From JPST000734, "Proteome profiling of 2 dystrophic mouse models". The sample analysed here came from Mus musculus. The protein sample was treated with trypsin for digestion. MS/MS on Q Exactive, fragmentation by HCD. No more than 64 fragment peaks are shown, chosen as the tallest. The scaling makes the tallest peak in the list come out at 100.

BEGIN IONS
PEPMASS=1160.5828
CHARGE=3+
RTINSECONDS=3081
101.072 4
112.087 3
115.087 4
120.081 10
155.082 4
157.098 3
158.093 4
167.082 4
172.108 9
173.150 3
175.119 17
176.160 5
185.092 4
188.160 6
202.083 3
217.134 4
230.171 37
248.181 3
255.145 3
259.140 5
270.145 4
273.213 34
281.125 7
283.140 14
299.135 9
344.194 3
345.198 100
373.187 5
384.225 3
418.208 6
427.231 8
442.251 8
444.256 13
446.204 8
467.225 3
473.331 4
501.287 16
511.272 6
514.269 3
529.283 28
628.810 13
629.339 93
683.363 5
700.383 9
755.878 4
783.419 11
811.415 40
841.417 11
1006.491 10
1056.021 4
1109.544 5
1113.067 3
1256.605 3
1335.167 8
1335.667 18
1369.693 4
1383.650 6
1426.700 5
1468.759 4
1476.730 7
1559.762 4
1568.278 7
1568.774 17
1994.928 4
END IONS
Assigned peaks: y1 at 175.12 | y4 at 444.26 | y6 at 629.34 | y8 at 841.42 | y13++ at 755.88 | y17++ at 1006.49 | y18++ at 1056.02 | y23++ at 1335.17 | y28++ at 1568.28 | b1 at 345.20 | b2 at 442.25 | b3 at 529.28 | b5 at 683.36 | b6 at 811.42 | b9 at 1109.54 | b10 at 1256.61 | b11 at 1369.69 | b12 at 1468.76 | y1-NH3 at 158.09 | y2-NH3 at 259.14 | y4-NH3 at 427.23 | y28-NH3++ at 1559.76 | b3-H2O at 511.27 | a3 at 501.29 | a6 at 783.42 | PG internal at 155.08 | PS-CO internal at 157.10 | PS-H2O internal at 167.08 | PS internal at 185.09 | SN internal at 202.08 | PAT internal at 270.15 | PSN-H2O internal at 281.13 | PGQ internal at 283.14 | PSN internal at 299.14 | VPF internal at 344.19 | PFQ internal at 373.19 | PSNF internal at 446.20 | PSPGQ internal at 467.23 | imm. Q at 101.07 | imm. R-NH3 at 112.09 | imm. F at 120.08 | intact tag at 230.17 | y23++ M+1 at 1335.67 | y28++ M+1 at 1568.77
Plausible peptides:
* (+229.16)-DPSPGQPSNFIVPFQEQAWQRPDGQPATR | secure, 99%
Explained intensity: 81%; Bond coverage: 14 of 28; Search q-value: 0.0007; Taxon: Mus musculus; Order not fixed by the main ion series: P4-G5, P7-N9, P13-E16, Q17-R21, P22-D23, G24-Q25, P26-T28